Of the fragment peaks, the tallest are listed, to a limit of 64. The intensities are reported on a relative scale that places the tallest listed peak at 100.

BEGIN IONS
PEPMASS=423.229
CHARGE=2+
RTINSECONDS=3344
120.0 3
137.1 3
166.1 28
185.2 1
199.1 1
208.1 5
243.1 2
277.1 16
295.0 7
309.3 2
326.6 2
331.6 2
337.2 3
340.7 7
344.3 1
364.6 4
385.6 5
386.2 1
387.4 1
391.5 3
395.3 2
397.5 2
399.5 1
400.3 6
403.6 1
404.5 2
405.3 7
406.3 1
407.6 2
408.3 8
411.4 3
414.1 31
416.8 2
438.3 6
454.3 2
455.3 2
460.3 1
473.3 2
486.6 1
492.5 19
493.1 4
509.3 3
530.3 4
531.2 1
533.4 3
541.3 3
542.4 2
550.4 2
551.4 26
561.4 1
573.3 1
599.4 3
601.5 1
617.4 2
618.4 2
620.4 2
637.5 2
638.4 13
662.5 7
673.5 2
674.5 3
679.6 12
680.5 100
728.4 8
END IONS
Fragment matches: b6 (680.5) | parent-H2O++ (414.1) | y1 (166.1) | b5 (551.4) | y2-H2O (277.1) | y5 (638.4) | y3 (408.3) | b6-H2O (662.5) | b4 (438.3) | b2 (208.1) | y4 (509.3) | imm(F) (120.0) | b3 (337.2) | b5-H2O (533.4)
Match: AK[Label:13C(6)15N(2)]ETLEF
Assignment confidence: 0.99
Next best: -
Monoisotopic mass: 844.4422 Da | Share of listed intensity explained: 62% | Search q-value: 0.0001 | Order not shown by the fragments: A1-K2

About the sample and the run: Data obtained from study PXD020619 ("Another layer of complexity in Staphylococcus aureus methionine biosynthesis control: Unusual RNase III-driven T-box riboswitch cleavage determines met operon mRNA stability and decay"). The sample was obtained from Staphylococcus aureus subsp. aureus str. Newman. Enzymatic digestion was performed using trypsin. Precursors were fragmented using CID. Fragment masses are of low resolution, good to about 0.5 m/z.